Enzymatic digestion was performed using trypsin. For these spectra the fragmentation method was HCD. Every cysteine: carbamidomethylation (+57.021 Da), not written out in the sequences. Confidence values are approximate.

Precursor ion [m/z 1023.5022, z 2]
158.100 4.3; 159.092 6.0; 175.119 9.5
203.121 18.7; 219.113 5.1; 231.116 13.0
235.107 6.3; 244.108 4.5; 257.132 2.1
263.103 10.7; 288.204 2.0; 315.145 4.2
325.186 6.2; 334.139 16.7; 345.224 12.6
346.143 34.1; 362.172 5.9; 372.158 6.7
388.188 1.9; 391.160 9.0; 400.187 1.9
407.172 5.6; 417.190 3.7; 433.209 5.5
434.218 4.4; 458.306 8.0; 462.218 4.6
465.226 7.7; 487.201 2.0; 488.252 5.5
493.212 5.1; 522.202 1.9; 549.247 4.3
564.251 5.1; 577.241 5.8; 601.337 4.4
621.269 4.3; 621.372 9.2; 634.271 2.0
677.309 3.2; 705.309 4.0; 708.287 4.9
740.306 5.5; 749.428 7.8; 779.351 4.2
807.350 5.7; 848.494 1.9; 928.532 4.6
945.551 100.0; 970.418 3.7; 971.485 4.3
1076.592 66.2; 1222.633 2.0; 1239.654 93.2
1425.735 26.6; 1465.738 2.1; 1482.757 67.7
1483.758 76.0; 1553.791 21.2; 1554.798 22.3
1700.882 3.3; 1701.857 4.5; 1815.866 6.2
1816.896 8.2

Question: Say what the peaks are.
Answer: 175.119 = y1 +R, 288.204 = y2 +L, 345.224 = y3 +G, 458.306 = y4 +I, 621.372 = y5 +Y, 749.428 = y6 +Q, 848.494 = y7 +V, 945.551 = y8 +P, 1076.592 = y9 +M, 1239.654 = y10 +Y, 1425.735 = y11 +W, 1482.757 = y12 +G, 1553.791 = y13 +A, 231.116 = b2 +MV, 346.143 = b3 +D, 493.212 = b4 +F, 564.251 = b5 +A, 621.269 = b6 +G, 807.350 = b7 +W, 970.418 = b8 +Y, 928.532 = y8-NH3, 1222.633 = y10-NH3, 1465.738 = y12-NH3, 203.121 = a2, 779.351 = a7, 219.113 = internal-FA, 235.107 = internal-DF-CO, 244.108 = internal-GW, 263.103 = internal-DF, 315.145 = internal-AGW, 325.186 = internal-PVQ, 334.139 = internal-DFA, 362.172 = internal-VDF, 391.160 = internal-DFAG, 407.172 = internal-GWY, 433.209 = internal-VDFA, 488.252 = internal-PVQY, 601.337 = internal-PVQYI, 159.092 = imm W, 1483.758 = y12 13C, 1554.798 = y13 13C

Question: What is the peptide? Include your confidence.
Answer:
1. MVDFAGWYMPVQYIGLR (secure, 99%)

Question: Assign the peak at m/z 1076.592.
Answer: You are looking at y9 at m/z 1076.592, which corresponds to the last 9 residues (MPVQYIGLR), charge 1+.

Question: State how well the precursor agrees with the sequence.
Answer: The theoretical m/z is 1023.5024, which gives an error of -0.2 ppm.

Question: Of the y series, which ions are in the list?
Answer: y1, y2, y3, y4, y5, y6, y7, y8, y9, y10, y11, y12 and y13.